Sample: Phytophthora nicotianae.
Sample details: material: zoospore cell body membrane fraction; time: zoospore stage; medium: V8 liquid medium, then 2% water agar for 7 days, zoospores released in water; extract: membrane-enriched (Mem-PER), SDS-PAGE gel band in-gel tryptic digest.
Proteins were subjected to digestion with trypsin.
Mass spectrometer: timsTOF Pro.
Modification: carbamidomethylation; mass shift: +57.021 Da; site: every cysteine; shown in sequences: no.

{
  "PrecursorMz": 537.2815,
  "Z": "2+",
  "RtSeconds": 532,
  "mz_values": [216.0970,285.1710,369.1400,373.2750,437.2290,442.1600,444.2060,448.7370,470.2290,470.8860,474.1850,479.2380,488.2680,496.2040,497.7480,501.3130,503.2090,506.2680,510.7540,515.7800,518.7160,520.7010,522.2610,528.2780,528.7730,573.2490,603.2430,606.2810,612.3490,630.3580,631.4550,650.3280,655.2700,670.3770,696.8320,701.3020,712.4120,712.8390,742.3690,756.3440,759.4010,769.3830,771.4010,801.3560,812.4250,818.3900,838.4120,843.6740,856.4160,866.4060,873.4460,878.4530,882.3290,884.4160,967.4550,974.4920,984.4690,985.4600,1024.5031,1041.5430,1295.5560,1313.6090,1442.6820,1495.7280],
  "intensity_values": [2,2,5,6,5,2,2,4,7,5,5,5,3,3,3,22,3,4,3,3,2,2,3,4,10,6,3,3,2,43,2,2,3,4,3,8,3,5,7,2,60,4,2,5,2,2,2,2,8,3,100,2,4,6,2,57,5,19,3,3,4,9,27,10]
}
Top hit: VTNEEQVVR
Match probability: 99%
Theoretical neutral mass: 1072.5513 Da
Share of listed intensity explained: 63%
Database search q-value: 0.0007
Precursor neutral mass: 1072.548 Da
Assignments: 216.0970 is internal TN, 437.2290 is y7++, 444.2060 is b4, 474.1850 is internal TNEE, 479.2380 is y8-NH3++, 501.3130 is y4, 528.2780 is parent-H2O++, 528.7730 is parent-NH3++, 573.2490 is b5, 612.3490 is y5-H2O, 630.3580 is y5, 701.3020 is b6, 742.3690 is y6-NH3, 759.4010 is y6, 856.4160 is y7-NH3, 873.4460 is y7, 974.4920 is y8